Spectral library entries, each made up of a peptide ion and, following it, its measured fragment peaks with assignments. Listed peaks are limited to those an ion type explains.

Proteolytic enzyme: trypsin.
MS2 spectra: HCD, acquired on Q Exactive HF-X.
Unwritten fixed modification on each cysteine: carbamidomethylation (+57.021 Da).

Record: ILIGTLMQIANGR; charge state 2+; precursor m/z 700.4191
104.055 3 imm. M
143.120 3 internal IG-CO
171.115 6 internal IG
175.121 6 y1
187.146 4 internal TL-CO
197.131 3 internal TL-H2O
199.183 84 a2
215.142 5 internal TL
227.178 100 b2
232.144 7 y2
242.153 11 internal QI
245.135 3 internal LM
254.154 13 internal IGT-H2O
272.164 14 internal IGT
284.201 4 internal LIG
313.192 5 internal QIA
340.262 6 b3
346.189 11 y3
385.247 10 internal LIGT
403.204 3 internal GTLM
417.226 26 y4
470.340 3 a5
480.326 8 b5-H2O
493.273 3 y9-H2O 2+
498.336 5 b5
521.787 4 y10-H2O 2+
530.311 20 y5
578.326 8 y11-H2O 2+
587.330 5 y11 2+
593.415 4 b6-H2O
641.351 4 y6-NH3
658.373 40 y6
789.413 57 y7
902.498 31 y8
1003.552 21 y9
1042.559 7 y10-H2O
1060.570 83 y10
1173.656 43 y11
Conf.: 99%

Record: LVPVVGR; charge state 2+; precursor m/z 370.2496
112.089 2 imm. R-NH3
129.104 4 internal VG-CO
157.099 15 internal VG
157.110 1 y1-H2O
158.094 3 y1-NH3
169.136 37 internal VP-CO
175.121 11 y1
185.167 61 a2
197.131 29 internal VP
213.163 15 b2
215.117 2 y2-NH3
232.143 6 y2
264.172 94 y5 2+
296.201 3 internal VPV
314.185 4 y3-NH3
331.213 60 y3
353.223 1 internal PVVG
430.283 33 y4
510.310 3 y5-NH3
527.337 100 y5
Conf.: 99%